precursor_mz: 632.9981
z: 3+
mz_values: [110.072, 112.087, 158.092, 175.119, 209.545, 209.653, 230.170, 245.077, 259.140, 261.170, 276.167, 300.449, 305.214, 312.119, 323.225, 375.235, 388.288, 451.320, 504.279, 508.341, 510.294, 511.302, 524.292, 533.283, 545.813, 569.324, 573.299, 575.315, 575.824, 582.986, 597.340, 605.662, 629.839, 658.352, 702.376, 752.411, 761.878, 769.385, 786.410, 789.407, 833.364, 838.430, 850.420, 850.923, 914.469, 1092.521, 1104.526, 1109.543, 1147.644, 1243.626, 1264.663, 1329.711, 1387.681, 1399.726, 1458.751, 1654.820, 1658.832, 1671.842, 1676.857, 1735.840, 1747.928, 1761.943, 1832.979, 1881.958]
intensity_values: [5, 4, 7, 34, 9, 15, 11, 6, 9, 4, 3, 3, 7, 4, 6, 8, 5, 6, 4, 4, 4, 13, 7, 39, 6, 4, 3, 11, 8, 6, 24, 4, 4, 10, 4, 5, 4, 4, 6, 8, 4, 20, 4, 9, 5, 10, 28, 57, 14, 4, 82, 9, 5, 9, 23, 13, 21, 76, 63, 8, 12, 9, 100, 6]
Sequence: [+304.2071]-ERESLQQM[+15.9949]AEVTR [90%]
Modifications: a TMTpro tag on the N-terminus and oxidation on M8 | Elemental formula: C71[13C]7H134N22[15N]2O28S | Theoretical neutral mass: 1895.9696 Da | Precursor mass error: +1.5 ppm | Explained intensity: 19% | Bond coverage: 6 of 12 | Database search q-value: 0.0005 | Neutral mass: 1895.972 Da | Residues whose order the peaks leave open: E1-Q6, Q7-M8
Explained peaks: 112.087 imm. R-NH3; 158.092 y(1)-NH3; 175.119 y(1); 259.140 y(2)-NH3; 276.167 y(2); 305.214 tag ion; 375.235 y(3); 504.279 y(4); 524.292 b(6)++; 575.315 y(5); 658.352 y(6)-CH4SO; 702.376 b(3)-NH3; 761.878 b(10)++; 786.410 y(7)-CH4SO; 789.407 b(4)-NH3; 914.469 y(8)-CH4SO; 1243.626 y(11)-CH4SO; 1329.711 b(9)-CH4SO; 1399.726 y(12)-CH4SO; 1458.751 b(10)-CH4SO

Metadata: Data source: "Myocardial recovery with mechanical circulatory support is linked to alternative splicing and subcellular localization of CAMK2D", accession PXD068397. The specimen is from Homo sapiens. The proteins had been digested by trypsin. Instrument of acquisition: Q Exactive HF-X. Fragments with a clear isotope pattern were recalculated as singly charged ions.